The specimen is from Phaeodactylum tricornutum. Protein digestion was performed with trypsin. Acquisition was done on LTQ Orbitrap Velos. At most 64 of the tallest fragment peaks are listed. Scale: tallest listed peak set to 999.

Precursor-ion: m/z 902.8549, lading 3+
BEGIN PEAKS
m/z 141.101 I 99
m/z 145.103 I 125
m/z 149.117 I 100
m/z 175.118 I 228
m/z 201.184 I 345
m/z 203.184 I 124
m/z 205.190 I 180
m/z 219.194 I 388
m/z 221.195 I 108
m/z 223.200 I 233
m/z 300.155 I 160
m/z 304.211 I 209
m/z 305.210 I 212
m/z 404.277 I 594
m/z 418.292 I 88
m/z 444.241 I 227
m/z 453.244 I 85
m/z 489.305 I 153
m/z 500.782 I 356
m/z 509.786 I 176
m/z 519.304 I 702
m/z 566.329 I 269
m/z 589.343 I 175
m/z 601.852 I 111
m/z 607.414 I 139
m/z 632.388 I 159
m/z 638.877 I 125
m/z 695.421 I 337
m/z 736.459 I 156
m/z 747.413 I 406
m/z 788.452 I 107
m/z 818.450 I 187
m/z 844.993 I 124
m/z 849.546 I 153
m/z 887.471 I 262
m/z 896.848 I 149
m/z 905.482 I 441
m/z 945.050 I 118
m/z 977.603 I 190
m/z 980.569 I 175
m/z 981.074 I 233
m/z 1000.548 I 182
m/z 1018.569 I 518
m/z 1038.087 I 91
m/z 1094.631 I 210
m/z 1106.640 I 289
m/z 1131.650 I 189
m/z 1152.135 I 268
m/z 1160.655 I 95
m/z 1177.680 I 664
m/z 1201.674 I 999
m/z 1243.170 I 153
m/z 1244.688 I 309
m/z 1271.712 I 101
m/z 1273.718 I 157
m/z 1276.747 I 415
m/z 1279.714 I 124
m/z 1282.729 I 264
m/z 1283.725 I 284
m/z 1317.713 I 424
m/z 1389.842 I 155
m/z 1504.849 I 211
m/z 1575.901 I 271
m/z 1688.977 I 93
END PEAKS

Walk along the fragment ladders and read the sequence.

The precursor ion at m/z 902.8549 carries charge 3+, so its neutral mass is 2705.543 Da.

The y series goes from the C-terminus, and its starting value is water plus a proton (19.018):
y1 175.118: +156.100 = R
y2 607.414: +432.296 = K(+304.21)
y3 736.459: +129.045 = E
y4 849.546: +113.087 = L/I
y5 977.603: +128.057 = Q
y6 1106.640: +129.037 = E
y7 1177.680: +71.040 = A
y8 1276.747: +99.067 = V
y9 1389.842: +113.095 = L/I
y10 1504.849: +115.007 = D
y11 1575.901: +71.052 = A
y12 1688.977: +113.076 = L/I
Step from the last y ion to MH+: 1017.57 = unidentified residues

b ladder, read from the N-terminal end, beginning with a proton (1.007):
b1 404.277: +403.270 = V with the terminal +304.21
b2 519.304: +115.027 = D
b3 632.388: +113.084 = L/I
b4 747.413: +115.025 = D
b5 818.450: +71.037 = A
b6 905.482: +87.032 = S
b7 1018.569: +113.087 = L/I
b8 1131.650: +113.081 = L/I
b 1317.713: +186.063 = maybe W, or A + D, or E + G; order not shown

The matching peptide is [iTRAQ8plex]-VDLDASLLADLVAEQLEK[iTRAQ8plex]R; 2705.542 Da is its calculated mass. Note that the steps do not separate L from I.

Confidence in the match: confident, 99%
Identified fragments:
- 175.118: y1
- 300.155: LDA internal
- 304.211: y2(2+)
- 305.210: whole tag
- 404.277: b1
- 489.305: y5(2+)
- 519.304: b2
- 589.343: y7(2+)
- 607.414: y2
- 632.388: b3
- 638.877: y8(2+)
- 695.421: y9(2+)
- 736.459: y3
- 747.413: b4
- 788.452: y11(2+)
- 818.450: b5
- 844.993: y12(2+)
- 849.546: y4
- 887.471: b6-18
- 896.848: parent-18(3+)
- 905.482: b6
- 945.050: y14(2+)
- 977.603: y5
- 980.569: y15(2+)
- 981.074: y15(2+) 13C
- 1000.548: b7-18
- 1018.569: b7
- 1038.087: y16(2+)
- 1094.631: y17(2+)
- 1106.640: y6
- 1131.650: b8
- 1152.135: y18(2+)
- 1160.655: y7-17
- 1177.680: y7
- 1276.747: y8
- 1317.713: b10
- 1389.842: y9
- 1504.849: y10
- 1575.901: y11
- 1688.977: y12